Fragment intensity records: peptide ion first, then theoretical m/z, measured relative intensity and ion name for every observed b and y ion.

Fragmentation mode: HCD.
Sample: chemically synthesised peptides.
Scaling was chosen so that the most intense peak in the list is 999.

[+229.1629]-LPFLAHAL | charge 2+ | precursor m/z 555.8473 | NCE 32
132.102	30	y(1)+
203.139	70	y(2)+
340.198	420	y(3)+
343.254	410	b(1)+
411.235	60	y(4)+
440.307	10	b(2)+
454.781	999	b(6)++
490.300	450	b(7)++
524.319	10	y(5)+
587.375	130	b(3)+
700.460	240	b(4)+
768.440	30	y(7)+
771.497	849	b(5)+
908.556	10	b(6)+

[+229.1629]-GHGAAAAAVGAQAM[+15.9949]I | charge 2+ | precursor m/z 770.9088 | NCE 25
279.137	340	y(2)+
350.174	290	y(3)+
383.214	40	b(7)++
418.732	160	b(8)++
424.251	50	b(2)+
468.267	140	b(9)++
478.233	110	y(4)+
481.272	10	b(3)+
496.777	200	b(10)++
532.296	190	b(11)++
549.270	50	y(5)+
552.309	30	b(4)+
596.325	539	b(12)++
606.292	190	y(6)+
623.346	90	b(5)+
631.844	999	b(13)++
694.383	90	b(6)+
705.360	779	y(7)+
765.421	140	b(7)+
776.397	50	y(8)+
836.458	210	b(8)+
847.434	20	y(9)+
935.526	350	b(9)+
992.547	70	b(10)+
1063.585	160	b(11)+
1191.643	150	b(12)+
1262.680	90	b(13)+

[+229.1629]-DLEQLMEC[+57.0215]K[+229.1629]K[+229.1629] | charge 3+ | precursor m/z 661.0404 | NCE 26
345.197	456	b(1)+
367.270	136	y(2)++
376.276	432	y(1)+
447.286	999	y(3)++
458.281	123	b(2)+
511.807	370	y(4)++
577.327	456	y(5)++
587.324	432	b(3)+
633.869	173	y(6)++
697.899	703	y(7)++
715.382	358	b(4)+
762.420	358	y(8)++
803.423	345	b(9)++
818.962	814	y(9)++
828.466	296	b(5)+
893.564	148	y(3)+
959.507	123	b(6)+
1022.607	99	y(4)+
1088.550	358	b(7)+

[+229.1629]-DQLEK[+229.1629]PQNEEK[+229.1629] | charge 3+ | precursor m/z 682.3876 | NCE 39
345.197	999	b(1)+
376.276	649	y(1)+
473.256	579	b(2)+
505.318	400	y(2)+
536.824	599	b(5)++
585.350	60	b(6)++
586.340	350	b(3)+
634.361	200	y(3)+
649.379	110	b(7)++
665.890	230	y(7)++
706.401	90	b(8)++
715.382	559	b(4)+
730.411	60	y(8)++
748.404	300	y(4)+
770.922	70	b(9)++
786.953	50	y(9)++
835.443	70	b(10)++
850.983	80	y(10)++
876.462	70	y(5)+
973.515	709	y(6)+
1072.640	70	b(5)+

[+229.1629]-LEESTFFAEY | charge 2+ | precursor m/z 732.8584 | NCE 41
182.081	310	y(1)+
343.254	180	b(1)+
472.297	290	b(2)+
601.339	320	b(3)+
688.371	360	b(4)+
789.419	999	b(5)+
936.488	559	b(6)+
1083.556	100	b(7)+

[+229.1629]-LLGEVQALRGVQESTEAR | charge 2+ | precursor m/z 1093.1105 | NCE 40
175.119	729	y(1)+
246.156	999	y(2)+
343.254	899	b(1)+
456.338	410	b(2)+
476.246	70	y(4)+
513.360	230	b(3)+
563.278	340	y(5)+
642.402	679	b(4)+
683.424	40	b(11)++
741.471	240	b(5)+
772.413	160	y(14)++
811.975	80	b(13)++
855.491	50	b(14)++
869.529	370	b(6)+
906.015	50	b(15)++
919.448	50	y(8)+
940.567	310	b(7)+
970.536	100	b(16)++
976.469	310	y(9)+
1006.055	70	b(17)++
1053.651	210	b(8)+
1622.943	50	b(13)+